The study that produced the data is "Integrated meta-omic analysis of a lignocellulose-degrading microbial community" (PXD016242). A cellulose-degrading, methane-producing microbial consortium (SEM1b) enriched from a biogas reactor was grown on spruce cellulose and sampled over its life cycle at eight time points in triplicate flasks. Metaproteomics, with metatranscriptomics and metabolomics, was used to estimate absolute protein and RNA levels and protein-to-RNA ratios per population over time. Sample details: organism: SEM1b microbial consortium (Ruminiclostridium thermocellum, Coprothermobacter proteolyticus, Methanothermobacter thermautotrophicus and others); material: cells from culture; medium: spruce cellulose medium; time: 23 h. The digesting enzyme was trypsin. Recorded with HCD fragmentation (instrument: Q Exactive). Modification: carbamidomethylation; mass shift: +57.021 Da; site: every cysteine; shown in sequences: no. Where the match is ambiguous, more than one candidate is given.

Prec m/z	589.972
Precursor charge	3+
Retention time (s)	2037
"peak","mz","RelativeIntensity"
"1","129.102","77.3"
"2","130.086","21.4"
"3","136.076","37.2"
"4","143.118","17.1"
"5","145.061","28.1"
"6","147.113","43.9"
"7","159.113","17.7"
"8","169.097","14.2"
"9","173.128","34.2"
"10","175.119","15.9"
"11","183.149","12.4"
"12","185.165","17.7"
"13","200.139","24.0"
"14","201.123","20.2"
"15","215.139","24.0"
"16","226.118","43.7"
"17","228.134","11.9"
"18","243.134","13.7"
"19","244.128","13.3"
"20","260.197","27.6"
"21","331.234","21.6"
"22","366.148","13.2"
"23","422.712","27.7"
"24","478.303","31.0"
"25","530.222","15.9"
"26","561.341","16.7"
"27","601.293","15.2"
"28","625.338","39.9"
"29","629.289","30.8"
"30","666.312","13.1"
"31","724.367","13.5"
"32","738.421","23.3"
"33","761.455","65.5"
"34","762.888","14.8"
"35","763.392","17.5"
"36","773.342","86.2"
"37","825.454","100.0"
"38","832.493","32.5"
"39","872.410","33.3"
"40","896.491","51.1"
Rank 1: GSVDDKGNVASLM[Oxidation]FALK (firm, 99%)
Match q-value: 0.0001 | Protein's organism: Coprothermobacter proteolyticus | Measured neutral mass: 1766.894 Da | Order taken from the database: G1-S2, D4-N8
Peak labels: y(1) 147.113, y(2) 260.197, y(3) 331.234, y(4) 478.303, y(5) 625.338, y(6) 738.421, y(7) 825.454, y(8) 896.491, y(14)(2+) 762.888, b(2) 145.061, b(3) 244.128, b(8) 773.342, b(9) 872.410, y(1)-18 129.102, y(1)-17 130.086, y(5)-64 561.341, y(7)-64 761.455, y(8)-64 832.493, b(3)-18 226.118, internal-SL-28 173.128, internal-SL 201.123, internal-M[Oxidation]FA 366.148, y(14)(2+) iso1 763.392